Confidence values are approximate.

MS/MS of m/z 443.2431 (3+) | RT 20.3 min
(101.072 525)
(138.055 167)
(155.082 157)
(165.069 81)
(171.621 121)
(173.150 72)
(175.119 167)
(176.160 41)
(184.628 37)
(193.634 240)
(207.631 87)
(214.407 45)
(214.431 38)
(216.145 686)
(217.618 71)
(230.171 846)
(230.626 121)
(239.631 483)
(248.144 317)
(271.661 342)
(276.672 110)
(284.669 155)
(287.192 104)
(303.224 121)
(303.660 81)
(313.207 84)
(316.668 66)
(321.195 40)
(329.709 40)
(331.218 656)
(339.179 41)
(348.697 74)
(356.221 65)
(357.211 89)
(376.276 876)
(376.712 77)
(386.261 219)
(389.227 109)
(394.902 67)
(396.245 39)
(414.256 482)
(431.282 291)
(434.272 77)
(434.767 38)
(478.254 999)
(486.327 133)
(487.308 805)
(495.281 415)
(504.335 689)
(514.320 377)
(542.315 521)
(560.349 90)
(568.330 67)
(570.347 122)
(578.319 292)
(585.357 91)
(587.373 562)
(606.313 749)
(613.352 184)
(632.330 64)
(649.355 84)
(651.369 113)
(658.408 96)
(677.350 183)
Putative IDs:
#1 [+229.1629]-TM[+15.9949]QAM[+15.9949]QK[+229.1629] - 0.99
Formula: C49[13C]8H100N12[15N]2O17S2
Bond coverage: 6 of 6
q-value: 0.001
Protein match: Alpha-actinin-2 (Actn2, Q9JI91)
Location: 312-318
Species: Mus musculus
Observed mass: 1326.707 Da
Peak annotations: 376.276 is y1, 504.335 is y2, 651.369 is y3, 331.218 is b1, 478.254 is b2, 606.313 is b3, 677.350 is b4, 486.327 is y2-H2O, 487.308 is y2-NH3, 587.373 is y3-CH4SO, 658.408 is y4-CH4SO, 414.256 is b2-CH4SO, 542.315 is b3-CH4SO, 613.352 is b4-CH4SO, 303.224 is a1, 578.319 is a3, 649.355 is a4, 101.072 is imm(Q), 230.171 is whole tag

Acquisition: Sampled organism(s): Mus musculus. The sample: material: skeletal muscle. Proteins were digested with trypsin. Acquisition instrument: Q Exactive HF.